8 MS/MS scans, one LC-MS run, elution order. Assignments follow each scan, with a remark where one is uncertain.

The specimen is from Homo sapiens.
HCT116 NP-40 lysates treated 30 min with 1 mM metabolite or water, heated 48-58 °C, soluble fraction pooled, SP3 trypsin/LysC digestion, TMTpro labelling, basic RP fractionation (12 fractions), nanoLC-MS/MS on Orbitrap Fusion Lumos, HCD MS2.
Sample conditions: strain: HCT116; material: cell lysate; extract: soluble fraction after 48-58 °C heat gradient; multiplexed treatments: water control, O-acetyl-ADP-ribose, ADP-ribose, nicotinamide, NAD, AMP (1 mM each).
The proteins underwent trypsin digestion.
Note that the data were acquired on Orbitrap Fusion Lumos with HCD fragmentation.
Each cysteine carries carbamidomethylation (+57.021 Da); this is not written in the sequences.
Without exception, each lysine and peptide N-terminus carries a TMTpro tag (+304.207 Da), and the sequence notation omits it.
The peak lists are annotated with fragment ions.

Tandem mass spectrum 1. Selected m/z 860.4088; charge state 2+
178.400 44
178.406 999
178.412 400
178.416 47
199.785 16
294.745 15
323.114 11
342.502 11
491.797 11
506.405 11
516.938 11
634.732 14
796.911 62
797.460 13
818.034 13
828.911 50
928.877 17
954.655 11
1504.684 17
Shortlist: no reliable match

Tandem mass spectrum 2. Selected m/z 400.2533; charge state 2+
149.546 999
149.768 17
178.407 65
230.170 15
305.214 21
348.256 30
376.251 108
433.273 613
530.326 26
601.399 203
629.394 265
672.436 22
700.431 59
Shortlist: unknown

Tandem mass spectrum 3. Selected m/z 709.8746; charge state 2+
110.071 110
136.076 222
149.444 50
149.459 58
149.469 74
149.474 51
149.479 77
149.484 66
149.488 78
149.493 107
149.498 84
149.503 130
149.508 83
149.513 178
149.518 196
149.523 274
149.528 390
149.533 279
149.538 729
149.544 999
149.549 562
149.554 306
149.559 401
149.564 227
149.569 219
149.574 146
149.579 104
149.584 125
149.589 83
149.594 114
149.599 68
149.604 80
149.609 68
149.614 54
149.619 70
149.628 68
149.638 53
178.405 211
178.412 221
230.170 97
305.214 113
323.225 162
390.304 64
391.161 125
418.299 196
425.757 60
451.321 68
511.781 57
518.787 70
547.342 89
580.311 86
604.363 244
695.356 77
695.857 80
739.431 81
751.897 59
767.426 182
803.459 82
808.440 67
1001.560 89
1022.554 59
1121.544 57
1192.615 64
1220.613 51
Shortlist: unknown

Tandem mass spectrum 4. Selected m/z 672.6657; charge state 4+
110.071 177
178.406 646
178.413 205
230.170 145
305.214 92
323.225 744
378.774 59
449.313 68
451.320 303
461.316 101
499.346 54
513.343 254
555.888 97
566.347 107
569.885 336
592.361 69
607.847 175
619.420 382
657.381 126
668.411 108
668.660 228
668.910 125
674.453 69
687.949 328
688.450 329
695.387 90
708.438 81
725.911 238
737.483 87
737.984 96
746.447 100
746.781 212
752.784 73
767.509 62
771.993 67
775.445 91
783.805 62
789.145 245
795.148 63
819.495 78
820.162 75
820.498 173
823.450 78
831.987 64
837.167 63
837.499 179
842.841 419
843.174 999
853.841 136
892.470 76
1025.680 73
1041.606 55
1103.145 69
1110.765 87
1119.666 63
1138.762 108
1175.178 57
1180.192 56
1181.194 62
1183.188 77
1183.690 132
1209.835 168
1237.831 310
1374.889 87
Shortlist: none found

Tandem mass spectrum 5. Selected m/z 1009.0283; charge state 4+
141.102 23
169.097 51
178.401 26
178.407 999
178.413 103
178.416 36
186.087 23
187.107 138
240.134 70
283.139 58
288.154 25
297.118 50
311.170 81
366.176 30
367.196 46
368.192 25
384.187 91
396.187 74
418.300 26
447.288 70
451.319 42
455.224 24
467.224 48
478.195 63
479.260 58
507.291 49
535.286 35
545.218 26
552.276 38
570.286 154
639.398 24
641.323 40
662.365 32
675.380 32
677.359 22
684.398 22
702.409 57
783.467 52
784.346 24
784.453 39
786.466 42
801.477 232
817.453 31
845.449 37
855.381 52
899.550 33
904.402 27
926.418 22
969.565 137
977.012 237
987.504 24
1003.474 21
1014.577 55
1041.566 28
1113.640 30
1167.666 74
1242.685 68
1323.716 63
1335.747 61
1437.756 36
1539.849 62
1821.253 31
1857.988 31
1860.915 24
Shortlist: not identified

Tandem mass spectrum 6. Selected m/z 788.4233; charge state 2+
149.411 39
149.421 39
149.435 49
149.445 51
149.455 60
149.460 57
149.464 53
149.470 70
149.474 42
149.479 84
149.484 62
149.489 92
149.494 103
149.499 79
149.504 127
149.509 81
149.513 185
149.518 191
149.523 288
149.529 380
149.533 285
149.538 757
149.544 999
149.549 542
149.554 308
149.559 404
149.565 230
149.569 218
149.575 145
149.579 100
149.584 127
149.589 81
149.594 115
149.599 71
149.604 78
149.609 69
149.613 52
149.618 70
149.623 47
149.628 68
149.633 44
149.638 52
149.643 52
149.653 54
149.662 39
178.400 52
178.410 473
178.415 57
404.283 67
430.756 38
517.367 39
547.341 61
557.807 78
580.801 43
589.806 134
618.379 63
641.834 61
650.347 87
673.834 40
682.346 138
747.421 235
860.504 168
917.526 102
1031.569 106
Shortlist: no confident match

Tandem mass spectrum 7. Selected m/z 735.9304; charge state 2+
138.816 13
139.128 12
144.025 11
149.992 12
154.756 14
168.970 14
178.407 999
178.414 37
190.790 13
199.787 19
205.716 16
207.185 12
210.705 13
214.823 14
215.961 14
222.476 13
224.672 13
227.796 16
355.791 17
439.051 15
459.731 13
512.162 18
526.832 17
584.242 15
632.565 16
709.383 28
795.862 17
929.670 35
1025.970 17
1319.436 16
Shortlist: unknown

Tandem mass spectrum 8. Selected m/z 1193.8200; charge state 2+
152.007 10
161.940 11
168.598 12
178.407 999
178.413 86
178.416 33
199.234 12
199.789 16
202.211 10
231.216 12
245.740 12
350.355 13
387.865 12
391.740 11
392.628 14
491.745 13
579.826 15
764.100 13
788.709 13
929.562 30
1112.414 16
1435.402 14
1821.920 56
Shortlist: no peptide assigned